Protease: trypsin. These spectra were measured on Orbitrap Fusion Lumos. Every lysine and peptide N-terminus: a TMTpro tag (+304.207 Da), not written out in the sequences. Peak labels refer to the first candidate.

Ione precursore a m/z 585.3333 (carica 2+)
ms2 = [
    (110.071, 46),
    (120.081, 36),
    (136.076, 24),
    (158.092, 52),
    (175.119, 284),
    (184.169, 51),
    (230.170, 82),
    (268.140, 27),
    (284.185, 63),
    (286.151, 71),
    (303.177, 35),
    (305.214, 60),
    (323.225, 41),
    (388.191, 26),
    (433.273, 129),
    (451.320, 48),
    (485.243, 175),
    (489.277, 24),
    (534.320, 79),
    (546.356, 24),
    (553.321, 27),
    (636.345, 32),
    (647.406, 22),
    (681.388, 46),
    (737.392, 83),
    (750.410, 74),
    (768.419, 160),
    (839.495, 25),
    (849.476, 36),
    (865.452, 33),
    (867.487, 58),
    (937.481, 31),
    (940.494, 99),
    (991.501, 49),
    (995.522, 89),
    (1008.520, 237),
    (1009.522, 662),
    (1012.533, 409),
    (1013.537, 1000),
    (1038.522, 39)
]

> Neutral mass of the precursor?
The calculation (m/z − 1.00728) × 2 returns 1168.652 Da.

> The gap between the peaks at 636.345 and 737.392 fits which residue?
The separation is 101.047, consistent with threonine (T) at residue mass 101.048.

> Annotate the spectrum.
120.081: imm F
158.092: y1-NH3
175.119: y1
286.151: y2-NH3
303.177: y2
305.214: tag ion
433.273: b1
489.277: y4
534.320: b2
636.345: y5
681.388: b3
737.392: y6
750.410: b4-H2O
768.419: b4
839.495: a5
849.476: b5-H2O
867.487: b5

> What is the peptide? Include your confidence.
QTFSVQR
ID confidence: 99%

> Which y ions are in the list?
y1, y2, y4, y5 and y6.

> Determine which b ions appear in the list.
b1, b2, b3, b4 and b5.

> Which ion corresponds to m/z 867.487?
The annotation at m/z 867.487 is b5, which stands for the first 5 residues (QTFSV), charge 1+.